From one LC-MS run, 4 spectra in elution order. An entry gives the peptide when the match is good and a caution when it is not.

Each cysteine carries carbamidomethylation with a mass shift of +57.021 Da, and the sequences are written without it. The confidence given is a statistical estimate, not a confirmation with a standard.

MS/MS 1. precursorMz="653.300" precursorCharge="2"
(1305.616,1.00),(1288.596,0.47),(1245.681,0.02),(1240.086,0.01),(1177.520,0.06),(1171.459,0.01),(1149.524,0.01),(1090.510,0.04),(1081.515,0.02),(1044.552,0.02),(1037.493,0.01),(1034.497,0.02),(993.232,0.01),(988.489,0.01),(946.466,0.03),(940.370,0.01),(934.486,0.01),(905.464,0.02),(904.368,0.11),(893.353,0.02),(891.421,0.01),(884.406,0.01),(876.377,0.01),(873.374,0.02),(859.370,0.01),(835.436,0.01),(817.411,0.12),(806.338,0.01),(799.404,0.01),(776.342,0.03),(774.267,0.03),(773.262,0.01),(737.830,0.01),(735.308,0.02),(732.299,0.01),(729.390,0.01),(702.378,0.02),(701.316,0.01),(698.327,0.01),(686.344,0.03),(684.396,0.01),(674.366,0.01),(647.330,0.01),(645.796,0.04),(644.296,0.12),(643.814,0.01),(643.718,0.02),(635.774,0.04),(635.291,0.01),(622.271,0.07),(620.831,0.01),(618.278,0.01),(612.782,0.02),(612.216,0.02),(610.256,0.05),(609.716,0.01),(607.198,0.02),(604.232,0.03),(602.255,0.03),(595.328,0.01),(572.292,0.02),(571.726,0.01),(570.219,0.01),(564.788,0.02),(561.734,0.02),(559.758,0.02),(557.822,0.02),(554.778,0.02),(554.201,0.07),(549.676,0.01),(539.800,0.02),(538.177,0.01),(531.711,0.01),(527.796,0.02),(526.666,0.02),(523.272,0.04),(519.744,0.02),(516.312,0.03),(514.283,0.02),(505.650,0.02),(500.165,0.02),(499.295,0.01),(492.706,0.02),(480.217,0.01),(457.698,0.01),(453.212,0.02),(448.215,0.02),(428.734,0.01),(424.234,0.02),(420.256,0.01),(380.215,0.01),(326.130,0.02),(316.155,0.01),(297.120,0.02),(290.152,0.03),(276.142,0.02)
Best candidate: QSGSEN(+0.98)GELIDR
Estimated confidence: 65%
Peak identities: parent-H2O++ (644.296); y7 (817.411); y11 (1177.520); y10 (1090.510); b6 (604.232); y8 (946.466); y2 (290.152); y4 (516.312); y6 (702.378); b8-NH3 (773.262); y7-H2O (799.404); y4-NH3 (499.295)

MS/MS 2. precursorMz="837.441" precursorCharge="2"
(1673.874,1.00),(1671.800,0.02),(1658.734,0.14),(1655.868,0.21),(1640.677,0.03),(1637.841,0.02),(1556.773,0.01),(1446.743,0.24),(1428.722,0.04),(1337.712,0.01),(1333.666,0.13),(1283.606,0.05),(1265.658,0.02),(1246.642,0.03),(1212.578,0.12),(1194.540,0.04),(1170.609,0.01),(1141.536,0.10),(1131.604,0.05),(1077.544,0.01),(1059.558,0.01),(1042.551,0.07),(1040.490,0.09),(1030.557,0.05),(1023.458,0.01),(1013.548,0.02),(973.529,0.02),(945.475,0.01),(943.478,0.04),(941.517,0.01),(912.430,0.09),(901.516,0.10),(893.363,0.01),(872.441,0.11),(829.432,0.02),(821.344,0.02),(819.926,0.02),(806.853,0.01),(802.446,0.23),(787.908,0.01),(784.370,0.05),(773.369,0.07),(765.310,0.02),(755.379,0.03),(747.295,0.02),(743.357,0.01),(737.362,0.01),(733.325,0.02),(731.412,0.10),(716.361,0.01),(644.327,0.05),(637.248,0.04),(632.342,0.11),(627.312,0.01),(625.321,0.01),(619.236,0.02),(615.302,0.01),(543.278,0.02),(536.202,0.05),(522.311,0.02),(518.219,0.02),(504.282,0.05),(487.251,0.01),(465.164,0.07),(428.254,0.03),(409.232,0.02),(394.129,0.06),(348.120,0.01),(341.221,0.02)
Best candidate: VQISDTEVAVQQQTK
Estimated confidence: 99%
Molecular formula: C70H120N20O27
Cleavages seen: 11 of 14
Termini: one end was not made by the enzyme
Peak identities: parent (1673.874); y13 (1446.743); y7 (802.446); y12 (1333.666); y5 (632.342); b8 (872.441); y8 (901.516); y6 (731.412); b7 (773.369); b10 (1042.551); y9 (1030.557); y10 (1131.604); y4 (504.282); b6 (644.327); b9 (943.478); y13-H2O (1428.722); y11 (1246.642); b4 (428.254); b3 (341.221); b5 (543.278); y14++ (787.908); b6-NH3 (627.312); b11 (1170.609); y4-NH3 (487.251)

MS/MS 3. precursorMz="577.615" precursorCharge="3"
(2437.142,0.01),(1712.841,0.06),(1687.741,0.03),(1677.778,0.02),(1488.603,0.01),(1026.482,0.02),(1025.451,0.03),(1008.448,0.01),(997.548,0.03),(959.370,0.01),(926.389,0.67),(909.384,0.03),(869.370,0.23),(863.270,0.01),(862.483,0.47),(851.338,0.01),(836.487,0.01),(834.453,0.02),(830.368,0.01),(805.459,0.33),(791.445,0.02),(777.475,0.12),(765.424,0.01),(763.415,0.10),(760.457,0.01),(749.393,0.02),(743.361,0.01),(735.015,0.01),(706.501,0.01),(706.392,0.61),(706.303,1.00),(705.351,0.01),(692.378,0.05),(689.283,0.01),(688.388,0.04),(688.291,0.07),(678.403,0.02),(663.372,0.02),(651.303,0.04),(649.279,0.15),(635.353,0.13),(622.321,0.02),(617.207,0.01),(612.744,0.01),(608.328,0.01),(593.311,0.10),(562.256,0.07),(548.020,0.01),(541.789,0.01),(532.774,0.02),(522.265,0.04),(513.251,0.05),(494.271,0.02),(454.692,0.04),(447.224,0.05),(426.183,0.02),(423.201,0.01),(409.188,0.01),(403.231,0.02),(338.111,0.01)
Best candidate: LDHGVLAVGYGSDN(+0.98)GQK
Estimated confidence: 80%
Next best: LDHGVLAVGYGSDNGQ(+0.98)K (prob. 15%)
Peak identities (top candidate): y7 (706.303); y9 (926.389); b7 (706.392); b9 (862.483); b8 (805.459); y8 (869.370); y6 (649.279); b6 (635.353); y5 (562.256); y7-H2O (688.291); y4 (447.224); b5 (522.265); b7-H2O (688.388); y9-H2O++ (454.692); y10 (1025.451); a5 (494.271); y8-H2O++ (426.183); b11-H2O++ (532.774); b8++ (403.231); DHGV internal (409.188); y7-NH3 (689.283); y15-NH3++ (743.361); b11++ (541.789); b4 (423.201)

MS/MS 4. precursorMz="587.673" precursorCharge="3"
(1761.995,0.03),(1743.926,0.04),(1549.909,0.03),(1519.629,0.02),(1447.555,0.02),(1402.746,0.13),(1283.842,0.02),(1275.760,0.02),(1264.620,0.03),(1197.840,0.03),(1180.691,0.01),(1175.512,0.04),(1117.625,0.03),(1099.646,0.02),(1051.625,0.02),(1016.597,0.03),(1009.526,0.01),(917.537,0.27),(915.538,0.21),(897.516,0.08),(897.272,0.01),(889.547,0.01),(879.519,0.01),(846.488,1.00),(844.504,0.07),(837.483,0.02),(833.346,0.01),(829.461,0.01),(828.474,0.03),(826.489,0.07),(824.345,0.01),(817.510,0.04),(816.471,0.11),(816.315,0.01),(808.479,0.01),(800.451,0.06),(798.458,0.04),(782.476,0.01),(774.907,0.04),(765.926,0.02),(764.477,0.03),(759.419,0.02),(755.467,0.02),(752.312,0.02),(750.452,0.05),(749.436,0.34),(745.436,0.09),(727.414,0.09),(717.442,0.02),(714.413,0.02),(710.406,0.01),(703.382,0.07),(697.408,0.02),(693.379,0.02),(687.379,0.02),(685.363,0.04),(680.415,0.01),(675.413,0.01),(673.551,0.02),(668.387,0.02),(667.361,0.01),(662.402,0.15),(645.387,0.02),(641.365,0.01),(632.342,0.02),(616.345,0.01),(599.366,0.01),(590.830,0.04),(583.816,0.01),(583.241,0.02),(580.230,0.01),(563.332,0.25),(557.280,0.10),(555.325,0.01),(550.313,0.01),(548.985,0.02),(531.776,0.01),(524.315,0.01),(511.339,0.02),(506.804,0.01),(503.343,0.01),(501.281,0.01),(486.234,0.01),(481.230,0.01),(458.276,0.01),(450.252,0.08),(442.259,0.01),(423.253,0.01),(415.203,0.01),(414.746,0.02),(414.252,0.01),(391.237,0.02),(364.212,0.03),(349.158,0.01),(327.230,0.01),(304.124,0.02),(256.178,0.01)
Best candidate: VLKW(+15.99)TTVAPSVLFQR
Estimated confidence: 70%
Peak identities: y7 (846.488); y6 (749.436); y8 (917.537); y4 (563.332); b8 (915.538); y5 (662.402); y12-H2O (1402.746); b6 (745.436); b6-H2O (727.414); b8-H2O (897.516); y3 (450.252); b7 (844.504); b7-H2O (826.489); b11-H2O++ (590.830); y9 (1016.597); y10 (1117.625); y7-H2O (828.474); b6-H2O++ (364.212); y13-H2O++ (765.926); y10-H2O (1099.646); y7-H2O++ (414.746); y5-NH3 (645.387); b11-H2O (1180.691); b10++ (550.313); y7-NH3 (829.461); b9++ (506.804); b8++ (458.276)

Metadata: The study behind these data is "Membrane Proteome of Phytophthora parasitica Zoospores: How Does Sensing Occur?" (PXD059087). The sample derives from Phytophthora nicotianae. Sample details: material: zoospore flagella membrane fraction; time: zoospore stage; medium: V8 liquid medium, then 2% water agar for 7 days, zoospores released in water; extract: membrane-enriched (Mem-PER), SDS-PAGE gel band in-gel tryptic digest. Proteins were proteolysed with trypsin. MS used: timsTOF Pro.